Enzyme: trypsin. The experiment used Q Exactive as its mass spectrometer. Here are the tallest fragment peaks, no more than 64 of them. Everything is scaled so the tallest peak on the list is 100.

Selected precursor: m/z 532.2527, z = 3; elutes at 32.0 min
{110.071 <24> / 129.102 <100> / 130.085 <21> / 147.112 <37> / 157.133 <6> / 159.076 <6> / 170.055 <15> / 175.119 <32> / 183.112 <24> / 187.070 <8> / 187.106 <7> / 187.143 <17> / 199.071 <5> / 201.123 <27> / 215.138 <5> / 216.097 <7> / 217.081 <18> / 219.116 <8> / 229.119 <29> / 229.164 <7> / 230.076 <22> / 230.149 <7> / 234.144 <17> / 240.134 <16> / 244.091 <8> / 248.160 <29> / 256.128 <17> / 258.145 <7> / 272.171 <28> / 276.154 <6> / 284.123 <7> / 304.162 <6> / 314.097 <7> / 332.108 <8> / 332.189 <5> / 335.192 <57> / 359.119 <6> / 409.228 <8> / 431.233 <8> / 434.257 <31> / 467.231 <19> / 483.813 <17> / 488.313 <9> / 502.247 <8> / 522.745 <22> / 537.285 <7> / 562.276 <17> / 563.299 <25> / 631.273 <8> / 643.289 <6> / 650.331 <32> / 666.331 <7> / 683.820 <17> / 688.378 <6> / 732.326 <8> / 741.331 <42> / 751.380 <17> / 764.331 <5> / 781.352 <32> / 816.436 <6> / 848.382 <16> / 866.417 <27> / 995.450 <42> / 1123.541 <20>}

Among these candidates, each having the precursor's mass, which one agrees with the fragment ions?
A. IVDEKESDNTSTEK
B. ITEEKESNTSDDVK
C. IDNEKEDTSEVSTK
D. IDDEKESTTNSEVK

C, peptide IDNEKEDTSEVSTK. b and y ions with a match: 3 for A, 3 for B, 14 for C and 4 for D.

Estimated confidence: almost certain, 99%
Explained peaks:
129.102: y1-H2O
130.085: y1-NH3
147.112: y1
187.106: int(VS)
199.071: int(DT-H2O)
201.123: a2
216.097: int(NE-CO)
217.081: int(DT)
229.119: b2
230.076: int(DN)
230.149: y2-H2O
240.134: int(EK-H2O)
244.091: int(NE)
248.160: y2
258.145: int(EK)
335.192: y3
359.119: int(DNE)
434.257: y4
562.276: y10²⁺
563.299: y5
650.331: y6
683.820: y12²⁺
732.326: y13-H2O²⁺
741.331: y13²⁺
751.380: y7
866.417: y8
995.450: y9
1123.541: y10